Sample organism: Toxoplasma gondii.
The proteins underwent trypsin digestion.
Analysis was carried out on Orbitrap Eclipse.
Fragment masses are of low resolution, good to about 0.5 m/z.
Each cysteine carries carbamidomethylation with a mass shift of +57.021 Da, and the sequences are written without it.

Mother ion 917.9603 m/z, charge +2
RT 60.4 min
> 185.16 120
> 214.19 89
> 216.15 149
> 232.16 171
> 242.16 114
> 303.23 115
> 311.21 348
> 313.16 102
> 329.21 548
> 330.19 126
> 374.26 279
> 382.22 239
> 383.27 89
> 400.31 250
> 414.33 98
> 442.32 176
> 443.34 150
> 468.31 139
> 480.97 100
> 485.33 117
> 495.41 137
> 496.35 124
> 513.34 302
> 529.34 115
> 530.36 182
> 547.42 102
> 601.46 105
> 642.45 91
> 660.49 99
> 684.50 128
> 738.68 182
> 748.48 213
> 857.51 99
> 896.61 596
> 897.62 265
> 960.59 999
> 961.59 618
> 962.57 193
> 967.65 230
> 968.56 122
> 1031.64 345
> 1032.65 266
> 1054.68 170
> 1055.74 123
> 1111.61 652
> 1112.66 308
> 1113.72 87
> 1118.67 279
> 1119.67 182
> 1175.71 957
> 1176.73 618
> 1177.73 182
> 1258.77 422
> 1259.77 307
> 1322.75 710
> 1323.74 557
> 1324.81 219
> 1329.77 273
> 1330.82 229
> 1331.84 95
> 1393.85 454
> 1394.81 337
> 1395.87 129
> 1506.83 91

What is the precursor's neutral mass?
Mass (neutral) 1833.906 Da, computed as (m/z − 1.00728) × 2.

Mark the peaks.
232.16 y2 +GR | 303.23 y3 +A | 374.26 y4 +A | 530.36 y6 +GV | 601.46 y7 +A | 748.48 y8 +M(ox) | 960.59 y10 +PD | 480.97 y10++ | 1031.64 y11 +A | 1118.67 y12 +S | 1175.71 y13 +G | 1322.75 y14 +F | 1393.85 y15 +A | 1506.83 y16 +L | 329.21 b3 +LSQ | 442.32 b4 +L | 513.34 b5 +A | 660.49 b6 +F | 214.19 y2-H2O | 311.21 b3-H2O | 495.41 b5-H2O | 642.45 b6-H2O | 857.51 b9-H2O | 414.33 a4 | 961.59 y10 isotope | 1032.65 y11 isotope | 1119.67 y12 isotope | 1176.73 y13 isotope | 1323.74 y14 isotope | 1394.81 y15 isotope

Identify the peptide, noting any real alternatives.
LSQLAFGSAPDM(ox)AGVAAGR
Probability correct: 99%

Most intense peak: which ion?
The m/z 960.59 peak is y10, meaning the last 10 residues (PDMAGVAAGR), charge 1+.

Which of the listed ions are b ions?
b3, b4, b5 and b6.